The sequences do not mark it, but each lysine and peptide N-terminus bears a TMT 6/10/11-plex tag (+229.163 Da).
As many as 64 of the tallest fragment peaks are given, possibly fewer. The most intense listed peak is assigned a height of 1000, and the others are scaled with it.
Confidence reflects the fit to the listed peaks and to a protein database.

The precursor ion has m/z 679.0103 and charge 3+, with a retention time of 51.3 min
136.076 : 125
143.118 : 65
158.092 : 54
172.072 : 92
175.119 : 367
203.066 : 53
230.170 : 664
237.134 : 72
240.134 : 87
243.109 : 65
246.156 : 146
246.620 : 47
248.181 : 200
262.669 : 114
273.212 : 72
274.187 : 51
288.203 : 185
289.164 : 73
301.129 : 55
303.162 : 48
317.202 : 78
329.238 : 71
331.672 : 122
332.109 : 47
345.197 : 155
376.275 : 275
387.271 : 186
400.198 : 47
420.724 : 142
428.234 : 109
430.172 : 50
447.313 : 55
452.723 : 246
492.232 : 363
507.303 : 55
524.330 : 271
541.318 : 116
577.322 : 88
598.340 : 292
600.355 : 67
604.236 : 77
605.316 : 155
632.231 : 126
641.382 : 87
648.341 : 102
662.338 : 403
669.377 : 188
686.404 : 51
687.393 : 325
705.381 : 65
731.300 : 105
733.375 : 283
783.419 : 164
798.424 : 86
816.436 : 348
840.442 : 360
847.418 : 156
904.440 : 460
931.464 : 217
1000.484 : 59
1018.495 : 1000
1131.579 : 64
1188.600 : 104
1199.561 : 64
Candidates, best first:
1. DM(ox)LGANGISDEYHVIR (confidence 0.99)
Molecular formula: C84[13C]4H140N23[15N]O29S
Calculated mass: 2034.0043 Da
Matched intensity: 77%
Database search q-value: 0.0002
Protein: glutaryl-CoA dehydrogenase (ETF) (152078_at, Q9VMC6)
Taxon: Drosophila melanogaster
Observed mass: 2034.009 Da
Assignments:
  175.12 y1+
  288.20 y2+
  387.27 y3+
  524.33 y4+
  262.67 y4++
  687.39 y5+
  816.44 y6+
  931.46 y7+
  1018.50 y8+
  1131.58 y9+
  1188.60 y10+
  345.20 b1+
  492.23 b2+
  605.32 b3+
  662.34 b4+
  733.38 b5+
  847.42 b6+
  904.44 b7+
  158.09 y1-NH3+
  507.30 y4-NH3+
  798.42 y6-H2O+
  428.23 b2-CH4SO+
  541.32 b3-CH4SO+
  598.34 b4-CH4SO+
  669.38 b5-CH4SO+
  783.42 b6-CH4SO+
  840.44 b7-CH4SO+
  317.20 a1+
  577.32 a3+
  705.38 a5+
  172.07 NG internal
  203.07 SD internal
  237.13 HV internal
  243.11 GAN internal
  301.13 YH internal
  332.11 SDE internal
  400.20 YHV internal
  430.17 EYH internal
  136.08 imm Y
  230.17 whole tag

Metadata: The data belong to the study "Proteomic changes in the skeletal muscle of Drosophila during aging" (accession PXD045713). Biological source: Drosophila melanogaster. Enzyme used for proteolysis: trypsin. Tandem mass spectra were obtained on Orbitrap Fusion by means of HCD fragmentation.